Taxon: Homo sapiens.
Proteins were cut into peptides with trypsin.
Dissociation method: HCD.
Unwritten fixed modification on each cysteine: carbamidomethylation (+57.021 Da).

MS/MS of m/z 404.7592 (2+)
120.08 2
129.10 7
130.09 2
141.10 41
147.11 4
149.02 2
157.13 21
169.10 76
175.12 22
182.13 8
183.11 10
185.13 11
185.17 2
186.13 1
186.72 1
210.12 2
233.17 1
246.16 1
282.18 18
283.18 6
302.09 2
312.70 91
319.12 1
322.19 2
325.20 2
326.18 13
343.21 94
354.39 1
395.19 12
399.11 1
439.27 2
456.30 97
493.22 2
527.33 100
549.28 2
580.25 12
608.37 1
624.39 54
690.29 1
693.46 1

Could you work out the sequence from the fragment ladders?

Neutral precursor mass: 807.504 Da, from m/z 404.7592 at charge 2+.

y ions in order from the C-terminus, measured from water plus a proton (19.018):
y1 175.12: +156.10 = R
y2 246.16: +71.04 = A
y3 343.21: +97.05 = P
y4 456.30: +113.09 = L/I
y5 527.33: +71.03 = A
y6 624.39: +97.06 = P
From the end of the y ladder to the whole peptide (MH+): 184.12 = possibly A + L/I (order not shown)

Series: b; read from: N-terminus; start: a proton (1.007):
b2 185.13: +184.12 = possibly A + L/I (order not shown)
b3 282.18: +97.05 = P

From these steps alone: [184.12 Da]PALPAR. Each L may be isoleucine.

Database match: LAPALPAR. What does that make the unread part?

LA weighs 184.121, for the gap of 184.12.
Its calculated mass is 807.497 Da, and the precursor gives 807.504.

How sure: confident, 99%
Assigned peaks:
  141.10 int(AP-CO)
  157.13 a(2)
  169.10 int(AP)
  175.12 y(1)
  185.13 b(2)
  246.16 y(2)
  282.18 b(3)
  312.70 y(6)^2
  325.20 y(3)-H2O
  326.18 y(3)-NH3
  343.21 y(3)
  439.27 y(4)-NH3
  456.30 y(4)
  527.33 y(5)
  624.39 y(6)